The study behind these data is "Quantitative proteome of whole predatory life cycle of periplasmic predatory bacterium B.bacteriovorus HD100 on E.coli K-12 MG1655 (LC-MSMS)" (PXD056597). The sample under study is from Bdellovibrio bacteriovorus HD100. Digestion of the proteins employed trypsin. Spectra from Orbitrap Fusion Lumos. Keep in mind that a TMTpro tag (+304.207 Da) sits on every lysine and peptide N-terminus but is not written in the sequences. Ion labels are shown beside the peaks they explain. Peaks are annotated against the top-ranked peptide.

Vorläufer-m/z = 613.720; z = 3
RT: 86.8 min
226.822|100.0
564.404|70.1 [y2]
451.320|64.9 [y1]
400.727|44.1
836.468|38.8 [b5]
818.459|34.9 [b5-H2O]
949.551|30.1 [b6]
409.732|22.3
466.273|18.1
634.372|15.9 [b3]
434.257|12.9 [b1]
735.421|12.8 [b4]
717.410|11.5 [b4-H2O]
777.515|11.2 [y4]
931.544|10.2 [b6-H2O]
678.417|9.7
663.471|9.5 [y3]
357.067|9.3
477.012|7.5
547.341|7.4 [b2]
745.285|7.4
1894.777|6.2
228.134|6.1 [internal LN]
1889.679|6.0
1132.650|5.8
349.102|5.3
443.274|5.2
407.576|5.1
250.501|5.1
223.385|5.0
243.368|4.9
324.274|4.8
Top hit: EISTTLLNVIK (near certain, 99%)
PTMs: only the fixed ones; Matched intensity: 55%; Bonds covered: 10 of 10; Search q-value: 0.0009; Source protein: Citrate synthase (cit, Q6MK98); Position in protein: 88-98; Measured neutral mass: 1838.138 Da; Order not fixed by the main ion series: none